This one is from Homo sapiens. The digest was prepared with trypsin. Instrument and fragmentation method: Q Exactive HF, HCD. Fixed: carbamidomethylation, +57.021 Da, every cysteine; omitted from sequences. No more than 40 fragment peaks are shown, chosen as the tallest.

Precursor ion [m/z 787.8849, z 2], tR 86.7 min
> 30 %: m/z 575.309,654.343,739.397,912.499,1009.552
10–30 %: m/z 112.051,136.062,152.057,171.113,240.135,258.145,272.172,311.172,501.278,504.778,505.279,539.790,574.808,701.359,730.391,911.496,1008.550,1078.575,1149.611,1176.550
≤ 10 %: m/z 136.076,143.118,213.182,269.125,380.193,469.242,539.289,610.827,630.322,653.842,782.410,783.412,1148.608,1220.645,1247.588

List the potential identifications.
GLSAAS[Phospho]PPLAETGAPR
Reliability: very strong, 99%
Could also be: none in contention

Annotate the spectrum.
143.12 a2; 171.11 b2; 240.14 b3-H2O; 258.15 b3; 272.17 y2; 311.17 b4-H2O; 469.24 b6-H3PO4; 501.28 y5; 504.78 y10++; 505.28 y10++ isotope; 539.29 y11-H3PO4++; 574.81 y12-H3PO4++; 630.32 y6; 653.84 y14-H3PO4++; 701.36 y7; 911.50 y9; 1008.55 y10; 1148.61 y12-H3PO4